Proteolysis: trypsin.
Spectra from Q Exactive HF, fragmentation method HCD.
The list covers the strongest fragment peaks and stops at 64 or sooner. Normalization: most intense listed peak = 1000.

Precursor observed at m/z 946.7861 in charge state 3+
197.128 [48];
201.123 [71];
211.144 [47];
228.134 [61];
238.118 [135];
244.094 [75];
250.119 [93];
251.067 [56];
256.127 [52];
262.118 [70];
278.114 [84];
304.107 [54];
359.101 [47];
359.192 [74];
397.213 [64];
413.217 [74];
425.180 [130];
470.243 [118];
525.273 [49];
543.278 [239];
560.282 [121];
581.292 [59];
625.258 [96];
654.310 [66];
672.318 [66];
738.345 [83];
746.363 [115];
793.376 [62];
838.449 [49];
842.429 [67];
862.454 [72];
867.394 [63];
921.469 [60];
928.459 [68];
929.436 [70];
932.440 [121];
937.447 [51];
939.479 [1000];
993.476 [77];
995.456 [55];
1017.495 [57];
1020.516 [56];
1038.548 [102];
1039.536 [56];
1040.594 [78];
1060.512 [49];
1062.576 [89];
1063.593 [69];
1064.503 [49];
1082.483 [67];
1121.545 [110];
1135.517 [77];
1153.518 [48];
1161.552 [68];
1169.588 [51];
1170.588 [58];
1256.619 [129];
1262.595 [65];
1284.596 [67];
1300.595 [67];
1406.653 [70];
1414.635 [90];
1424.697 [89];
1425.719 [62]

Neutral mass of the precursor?
By the relation M = (m/z − 1.00728) × 3, M is 2837.336 Da.

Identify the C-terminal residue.
Lysine, K.

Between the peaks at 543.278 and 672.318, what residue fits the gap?
The gap is 129.040, which matches glutamate (E), residue mass 129.043.

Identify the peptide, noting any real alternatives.
NYFAEIEQSAFNPASMVPGIEPSPDK (prob. 0.90)

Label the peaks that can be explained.
197.128 [VP internal]; 238.118 [PAS-H2O internal]; 250.119 [a2]; 256.127 [PAS internal]; 262.118 [FN internal]; 278.114 [b2]; 359.192 [y3]; 425.180 [b3]; 470.243 [y9 2+]; 525.273 [y5-H2O]; 543.278 [y5]; 581.292 [PGIEPS internal]; 625.258 [b5]; 654.310 [y6-H2O]; 672.318 [y6]; 738.345 [b6]; 842.429 [y8]; 867.394 [b7]; 921.469 [y9-H2O]; 939.479 [y9]; 995.456 [b8]; 1038.548 [y10]; 1082.483 [b9]; 1135.517 [b10-H2O]; 1153.518 [b10]; 1169.588 [y11]; 1170.588 [y11 iso1]; 1256.619 [y12]; 1300.595 [b11]; 1414.635 [b12]; 1424.697 [y14]